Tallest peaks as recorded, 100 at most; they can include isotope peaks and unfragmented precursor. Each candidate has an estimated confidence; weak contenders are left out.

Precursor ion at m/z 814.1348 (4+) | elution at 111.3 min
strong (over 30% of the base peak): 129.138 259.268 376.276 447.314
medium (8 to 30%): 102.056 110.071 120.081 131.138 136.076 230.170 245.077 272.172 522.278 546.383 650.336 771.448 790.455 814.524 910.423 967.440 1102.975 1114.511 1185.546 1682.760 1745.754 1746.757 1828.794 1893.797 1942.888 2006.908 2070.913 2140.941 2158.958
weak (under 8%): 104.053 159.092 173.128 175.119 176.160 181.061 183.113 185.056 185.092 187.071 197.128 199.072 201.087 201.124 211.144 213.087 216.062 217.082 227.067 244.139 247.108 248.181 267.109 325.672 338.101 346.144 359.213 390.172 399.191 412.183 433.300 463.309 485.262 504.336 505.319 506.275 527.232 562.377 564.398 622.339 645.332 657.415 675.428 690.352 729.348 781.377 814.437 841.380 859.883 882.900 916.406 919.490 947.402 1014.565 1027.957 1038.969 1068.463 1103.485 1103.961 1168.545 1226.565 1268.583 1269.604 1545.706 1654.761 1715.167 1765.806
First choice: (tmt)-EYQMEGFAM(ox)FEHM(ox)IESIEDEVAK(tmt)
Estimated confidence: very high, 99%
Competing matches: none found
Chemical formula: C137[13C]8H219N29[15N]2O47S3; Calculated mass: 3252.5071 Da; Precursor mass error: +0.9 ppm; Matched intensity: 61%; Cleavages seen: 15 of 22; Protein's organism: Bacillus subtilis; Residues whose order the peaks leave open: M9-H12, M13-I17
Explained peaks: 102.06 = E immonium, 104.05 = M immonium, 110.07 = H immonium, 120.08 = F immonium, 129.14 = tag reporter, 131.14 = tag reporter, 136.08 = Y immonium, 173.13 = int(SI-CO), 183.11 = int(SI-H2O), 187.07 = int(EG), 199.07 = int(ES-H2O), 201.12 = int(SI), 217.08 = int(ES), 227.07 = int(ED-H2O), 230.17 = tag ion, 245.08 = int(ED), 267.11 = int(EH), 359.21 = b1, 376.28 = y1, 390.17 = int(M(ox)IE), 447.31 = y2, 522.28 = b2, 527.23 = int(EHM(ox)I), 546.38 = y3, 622.34 = a3, 650.34 = b3, 657.42 = y4-H2O, 675.43 = y4, 781.38 = b4, 790.46 = y5, 910.42 = b5, 919.49 = y6, 967.44 = b6, 1014.57 = y7-H2O, 1102.98 = b16-NH3²⁺, 1103.49 = b16-NH3²⁺ M+1, 1114.51 = b7, 1185.55 = b8, 1268.58 = b9-CH4SO, 1745.75 = b12, 1746.76 = b12 M+1, 1828.79 = b13-CH4SO, 2070.91 = b15-CH4SO

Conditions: Species sampled: Bacillus subtilis PY79. Experimental condition: strain: PY79; material: mature spores; extract: high pH reversed-phase peptide fraction; fraction: 2. The peptides come from proteins digested with trypsin. The instrument in this experiment was Orbitrap Fusion.